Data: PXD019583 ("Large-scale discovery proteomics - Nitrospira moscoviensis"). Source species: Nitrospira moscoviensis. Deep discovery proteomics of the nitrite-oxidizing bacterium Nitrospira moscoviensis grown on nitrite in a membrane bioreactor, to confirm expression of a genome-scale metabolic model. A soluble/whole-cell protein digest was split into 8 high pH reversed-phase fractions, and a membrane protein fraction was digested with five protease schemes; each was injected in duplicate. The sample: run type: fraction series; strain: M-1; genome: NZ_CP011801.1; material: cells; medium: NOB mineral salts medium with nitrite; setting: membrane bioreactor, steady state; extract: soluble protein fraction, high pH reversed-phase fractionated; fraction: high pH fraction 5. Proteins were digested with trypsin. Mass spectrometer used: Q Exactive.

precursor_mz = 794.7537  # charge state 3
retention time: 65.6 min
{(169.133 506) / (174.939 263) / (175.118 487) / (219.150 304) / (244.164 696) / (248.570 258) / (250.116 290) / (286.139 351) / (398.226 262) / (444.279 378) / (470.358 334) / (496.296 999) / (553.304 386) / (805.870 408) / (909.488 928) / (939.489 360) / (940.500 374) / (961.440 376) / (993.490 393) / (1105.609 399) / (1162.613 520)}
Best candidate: VGEVVEHTAAVGAGPVNALDHALR
P(correct): 0.90
Next best: n/a
Modified residues: none; Elemental formula: C103H168N32O33; Mass error: -2.5 ppm; Intensity explained: 51%; Bonds covered: 8 of 23; Species: Nitrospira moscoviensis; Observed mass: 2381.239 Da; Order not fixed by the main ion series: V1-E3, V4-A10, V11-A13, P15-V16, A18-D20, H21-L23
Marked peaks:
  175.118 y1
  286.139 b3
  398.226 y7++
  496.296 y4
  553.304 y10++
  909.488 y8
  993.490 b10
  1105.609 y10
  1162.613 y11